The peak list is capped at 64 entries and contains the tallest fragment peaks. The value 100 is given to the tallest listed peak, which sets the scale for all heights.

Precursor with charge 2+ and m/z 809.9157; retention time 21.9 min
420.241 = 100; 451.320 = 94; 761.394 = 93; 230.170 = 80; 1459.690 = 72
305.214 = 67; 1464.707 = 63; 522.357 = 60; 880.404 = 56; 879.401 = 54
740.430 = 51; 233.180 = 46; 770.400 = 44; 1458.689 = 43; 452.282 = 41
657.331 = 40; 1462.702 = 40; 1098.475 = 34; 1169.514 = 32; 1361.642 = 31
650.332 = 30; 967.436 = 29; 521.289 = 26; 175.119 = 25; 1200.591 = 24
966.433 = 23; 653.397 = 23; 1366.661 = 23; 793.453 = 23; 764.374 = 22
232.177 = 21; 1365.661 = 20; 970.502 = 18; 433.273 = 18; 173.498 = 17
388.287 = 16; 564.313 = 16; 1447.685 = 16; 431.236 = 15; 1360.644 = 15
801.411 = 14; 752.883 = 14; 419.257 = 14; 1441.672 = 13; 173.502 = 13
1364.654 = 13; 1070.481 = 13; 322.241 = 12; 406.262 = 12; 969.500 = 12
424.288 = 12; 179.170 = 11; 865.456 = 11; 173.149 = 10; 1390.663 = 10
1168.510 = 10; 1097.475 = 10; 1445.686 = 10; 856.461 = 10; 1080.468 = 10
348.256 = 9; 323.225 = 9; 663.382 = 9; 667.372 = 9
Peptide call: [+304.2071]-DTENDSMAK[+304.2071]
Confidence: near certain, 99%
Molecular formula: C54[13C]14H113N13[15N]4O25S; Error: +0.2 ppm; Intensity explained: 35%; Cleavages seen: 8 of 8; From protein: Formin-like 1 (Fmnl1, A0A8I5ZYX6); Protein positions: 422-430; Taxon: Rattus norvegicus; Neutral mass: 1617.817 Da; Order not fixed by the main ion series: none
Ion assignments:
420.241 = 100 "b1"; 451.320 = 94 "y1"; 761.394 = 93 "?"; 230.170 = 80 "?"; 1459.690 = 72 "?"
305.214 = 67 "tag ion"; 1464.707 = 63 "?"; 522.357 = 60 "y2"; 880.404 = 56 "b5 13C"; 879.401 = 54 "b5"
740.430 = 51 "y4"; 233.180 = 46 "?"; 770.400 = 44 "?"; 1458.689 = 43 "?"; 452.282 = 41 "?"
657.331 = 40 "?"; 1462.702 = 40 "?"; 1098.475 = 34 "?"; 1169.514 = 32 "?"; 1361.642 = 31 "?"
650.332 = 30 "b3"; 967.436 = 29 "?"; 521.289 = 26 "b2"; 175.119 = 25 "?"; 1200.591 = 24 "?"
966.433 = 23 "b6"; 653.397 = 23 "y3"; 1366.661 = 23 "?"; 793.453 = 23 "?"; 764.374 = 22 "b4"
232.177 = 21 "?"; 1365.661 = 20 "?"; 970.502 = 18 "?"; 433.273 = 18 "?"; 173.498 = 17 "?"
388.287 = 16 "?"; 564.313 = 16 "?"; 1447.685 = 16 "?"; 431.236 = 15 "?"; 1360.644 = 15 "?"
801.411 = 14 "?"; 752.883 = 14 "?"; 419.257 = 14 "?"; 1441.672 = 13 "?"; 173.502 = 13 "?"
1364.654 = 13 "?"; 1070.481 = 13 "?"; 322.241 = 12 "?"; 406.262 = 12 "?"; 969.500 = 12 "y6"
424.288 = 12 "?"; 179.170 = 11 "?"; 865.456 = 11 "?"; 173.149 = 10 "?"; 1390.663 = 10 "?"
1168.510 = 10 "b8"; 1097.475 = 10 "b7"; 1445.686 = 10 "?"; 856.461 = 10 "?"; 1080.468 = 10 "?"
348.256 = 9 "?"; 323.225 = 9 "?"; 663.382 = 9 "?"; 667.372 = 9 "?"

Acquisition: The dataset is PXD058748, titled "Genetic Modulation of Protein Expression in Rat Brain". Material from Rattus norvegicus was analysed. Experimental condition: material: whole brain. Cleavage enzyme: trypsin. The mass spectrometer used was Orbitrap Fusion, with HCD as the fragmentation method.